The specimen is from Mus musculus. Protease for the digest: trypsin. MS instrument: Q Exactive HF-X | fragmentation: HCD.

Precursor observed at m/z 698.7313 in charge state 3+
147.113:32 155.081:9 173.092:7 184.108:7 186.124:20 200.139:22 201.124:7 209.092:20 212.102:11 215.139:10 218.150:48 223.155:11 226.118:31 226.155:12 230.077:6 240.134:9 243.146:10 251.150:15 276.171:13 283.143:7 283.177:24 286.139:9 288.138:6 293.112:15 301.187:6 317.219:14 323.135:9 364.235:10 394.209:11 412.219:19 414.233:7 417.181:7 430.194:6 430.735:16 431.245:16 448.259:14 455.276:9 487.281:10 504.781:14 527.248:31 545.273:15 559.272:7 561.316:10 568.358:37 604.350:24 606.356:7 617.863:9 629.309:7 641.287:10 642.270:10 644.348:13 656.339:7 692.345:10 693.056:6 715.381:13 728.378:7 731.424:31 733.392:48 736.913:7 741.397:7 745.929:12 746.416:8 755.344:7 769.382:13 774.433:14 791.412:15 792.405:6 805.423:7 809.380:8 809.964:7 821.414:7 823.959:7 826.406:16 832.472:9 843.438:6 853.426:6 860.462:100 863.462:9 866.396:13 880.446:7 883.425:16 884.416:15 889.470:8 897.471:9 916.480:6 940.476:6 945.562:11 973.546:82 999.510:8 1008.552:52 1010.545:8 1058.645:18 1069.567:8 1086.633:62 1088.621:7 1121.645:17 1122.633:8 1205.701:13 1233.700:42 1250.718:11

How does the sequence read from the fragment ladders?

Neutral mass 2093.172 Da (precursor m/z 698.7313, 3+).

y ladder, starting at 19.018 for water plus a proton, read from the C-terminus:
y1 147.113: +128.095 = K
y2 218.150: +71.037 = A
y3 317.219: +99.069 = V
y4 448.259: +131.040 = M
y ion 604.350: +156.091 = a gap that could be R, or G + V
y ion 733.392: +129.042 = E
y ion 1008.552: +275.160 = a gap that could be F + K
y ion 1121.645: +113.093 = L/I
From the last y ion up to MH+: 972.53 = a gap that this step does not resolve

b series, reading in from the N-terminus, initial value a proton (1.007):
b ion 455.276: +454.269 = a gap that this step does not resolve
b ion 568.358: +113.082 = L/I
b ion 731.424: +163.066 = Y
b ion 860.462: +129.038 = E
b ion 973.546: +113.084 = L/I
b ion 1086.633: +113.087 = L/I
b ion 1233.700: +147.067 = F

Joining the ladders at b 1233.700 and y 733.392: 128.09 = K

These steps get as far as {454.269}LYELLFKE{156.091}MVAK, leaving the gaps open. Any L could be I.

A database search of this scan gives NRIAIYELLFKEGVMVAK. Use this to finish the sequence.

454.269 = NRIA (calculated 454.265)
156.091 = GV (calculated 156.090)
Total: 2093.171 Da calculated, 2093.172 Da from the precursor.

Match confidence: 0.99
Fragment annotation: {"b7": 860.462, "b8": 973.546, "b9": 1086.633, "y9": 1008.552, "y7": 733.392, "y2": 218.150, "b10": 1233.700, "b5": 568.358, "y1": 147.113, "b6": 731.424, "y6": 604.350, "y2-H2O": 200.139, "y10": 1121.645, "y8++": 431.245, "b7++": 430.735, "internal-YE": 293.112, "y4": 448.259, "b13++": 774.433, "y9++": 504.781, "y3": 317.219, "b5-NH3++": 276.171, "y7-H2O": 715.381, "a10": 1205.701, "b12++": 745.929, "y10++": 561.316, "b8++": 487.281, "internal-EGV": 286.139, "b4": 455.276, "a7": 832.472, "y11++": 617.863, "b14++": 823.959, "b3-NH3++": 184.108, "internal-EGVM": 417.181, "b12-H2O++": 736.913, "y2-NH3": 201.124, "internal-KEGV": 414.233, "b7-NH3": 843.438, "precursor-NH3+++": 693.056, "internal-GVM": 288.138}